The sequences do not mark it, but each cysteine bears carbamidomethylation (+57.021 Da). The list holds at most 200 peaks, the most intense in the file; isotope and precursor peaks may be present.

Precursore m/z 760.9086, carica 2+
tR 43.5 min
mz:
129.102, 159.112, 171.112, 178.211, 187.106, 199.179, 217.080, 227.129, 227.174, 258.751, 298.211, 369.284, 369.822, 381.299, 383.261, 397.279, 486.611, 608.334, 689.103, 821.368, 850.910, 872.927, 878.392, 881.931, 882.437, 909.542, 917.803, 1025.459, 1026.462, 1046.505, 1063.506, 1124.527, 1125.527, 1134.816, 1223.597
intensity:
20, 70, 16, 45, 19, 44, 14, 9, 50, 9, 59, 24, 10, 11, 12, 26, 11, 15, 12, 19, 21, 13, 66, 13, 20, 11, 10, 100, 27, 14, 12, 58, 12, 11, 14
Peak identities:
- int(AV), 171.112
- a2, 199.179
- int(SE), 217.080
- b2, 227.174
- b3, 298.211
- a4, 369.284
- int(IAVV), 383.261
- b4, 397.279
- y7, 821.368
- y8, 878.392
- y9, 1025.459
- y9+i, 1026.462
- y10, 1124.527
- y10+i, 1125.527
- y11, 1223.597
ID: LIAVVFGTNSEQSR
Reliability: 0.90
Monoisotopic mass: 1519.7995 Da
Error: +2.1 ppm
Intensity explained: 60%

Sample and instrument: The protein sample was treated with trypsin for digestion. The measurements used Orbitrap Fusion Lumos as the mass spectrometer and HCD for fragmentation.